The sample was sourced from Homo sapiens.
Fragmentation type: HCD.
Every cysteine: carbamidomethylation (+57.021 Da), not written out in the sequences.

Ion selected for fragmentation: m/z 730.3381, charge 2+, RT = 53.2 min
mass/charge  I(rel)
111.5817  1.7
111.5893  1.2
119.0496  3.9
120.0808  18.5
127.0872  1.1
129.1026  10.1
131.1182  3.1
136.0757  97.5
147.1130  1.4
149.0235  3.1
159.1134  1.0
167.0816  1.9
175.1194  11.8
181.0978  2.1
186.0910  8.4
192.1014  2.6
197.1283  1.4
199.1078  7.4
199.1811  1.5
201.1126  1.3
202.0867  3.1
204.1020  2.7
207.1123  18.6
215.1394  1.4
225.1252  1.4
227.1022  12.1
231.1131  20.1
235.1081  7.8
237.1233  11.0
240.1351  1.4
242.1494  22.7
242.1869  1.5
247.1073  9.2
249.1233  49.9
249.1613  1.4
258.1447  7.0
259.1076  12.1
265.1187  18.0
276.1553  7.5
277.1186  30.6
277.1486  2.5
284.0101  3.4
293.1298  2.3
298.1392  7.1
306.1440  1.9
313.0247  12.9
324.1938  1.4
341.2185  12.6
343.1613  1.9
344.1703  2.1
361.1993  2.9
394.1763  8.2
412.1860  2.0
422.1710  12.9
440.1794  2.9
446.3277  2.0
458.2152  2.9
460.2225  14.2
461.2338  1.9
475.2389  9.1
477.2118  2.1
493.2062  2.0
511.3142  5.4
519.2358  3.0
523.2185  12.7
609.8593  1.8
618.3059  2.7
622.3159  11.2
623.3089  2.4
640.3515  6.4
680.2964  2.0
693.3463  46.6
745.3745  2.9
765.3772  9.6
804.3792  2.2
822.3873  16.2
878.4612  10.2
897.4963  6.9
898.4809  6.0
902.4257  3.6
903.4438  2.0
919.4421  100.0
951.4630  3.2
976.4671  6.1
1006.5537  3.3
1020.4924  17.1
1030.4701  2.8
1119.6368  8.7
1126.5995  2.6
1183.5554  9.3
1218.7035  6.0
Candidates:
1. EFYTPEAFNWR	99%
Modified residues: none | Elemental formula: C70H90N16O19 | Monoisotopic mass: 1458.6568 Da | Matched intensity: 66% | Protein match: Dipeptidyl peptidase 3 (DPP3, Q9NY33) | Observed mass: 1458.662 Da
Assignments: immonium F 120.08; immonium Y 136.08; y1+ 175.12; int(TP-H2O) 181.10; int(TP) 199.11; int(PE) 227.10; int(YT-CO) 237.12; int(YT-H2O) 247.11; a2+ 249.12; b2-H2O+ 259.11; int(YT) 265.12; b2+ 277.12; int(PEA) 298.14; y2-NH3+ 344.17; y2+ 361.20; a3+ 412.19; b3-H2O+ 422.17; b3+ 440.18; y3-NH3+ 458.22; y7++ 460.22; y3+ 475.24; int(AFNW) 519.24; b4-H2O+ 523.22; y4+ 622.32; y5+ 693.35; y6-H2O+ 804.38; y6+ 822.39; y7-NH3+ 902.43; y7+ 919.44; y8+ 1020.49; y9+ 1183.56